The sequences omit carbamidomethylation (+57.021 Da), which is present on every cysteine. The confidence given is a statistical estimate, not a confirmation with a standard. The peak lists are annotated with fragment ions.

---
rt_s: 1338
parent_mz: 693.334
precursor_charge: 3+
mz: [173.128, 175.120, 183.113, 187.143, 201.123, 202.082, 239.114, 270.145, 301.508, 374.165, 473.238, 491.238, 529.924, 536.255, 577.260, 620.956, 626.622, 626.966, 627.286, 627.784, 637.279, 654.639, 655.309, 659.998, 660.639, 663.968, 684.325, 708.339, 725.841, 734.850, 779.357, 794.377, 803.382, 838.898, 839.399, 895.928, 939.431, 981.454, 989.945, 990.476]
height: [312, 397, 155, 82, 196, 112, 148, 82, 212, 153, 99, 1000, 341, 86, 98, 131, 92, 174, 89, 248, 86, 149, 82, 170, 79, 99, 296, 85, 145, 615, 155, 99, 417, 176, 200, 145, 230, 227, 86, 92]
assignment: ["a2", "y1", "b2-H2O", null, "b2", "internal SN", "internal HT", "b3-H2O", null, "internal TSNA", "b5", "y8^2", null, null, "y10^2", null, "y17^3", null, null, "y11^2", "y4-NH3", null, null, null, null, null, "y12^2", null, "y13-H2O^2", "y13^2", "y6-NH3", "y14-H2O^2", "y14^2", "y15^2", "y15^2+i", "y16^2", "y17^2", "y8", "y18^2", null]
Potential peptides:
- VTSNAHTLTGDGQAACYRR (0.99)
Formula: C84H136N30O30S
Matched intensity: 76%
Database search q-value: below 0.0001
Observed mass: 2076.980 Da
Order not shown by the fragments: G10-D11, G12-R18

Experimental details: The biological source of the sample is Streptomyces peucetius subsp. caesius. Peptides were produced with trypsin as the protease. Mass spectrometer: Q Exactive HF. Fragmentation method: HCD.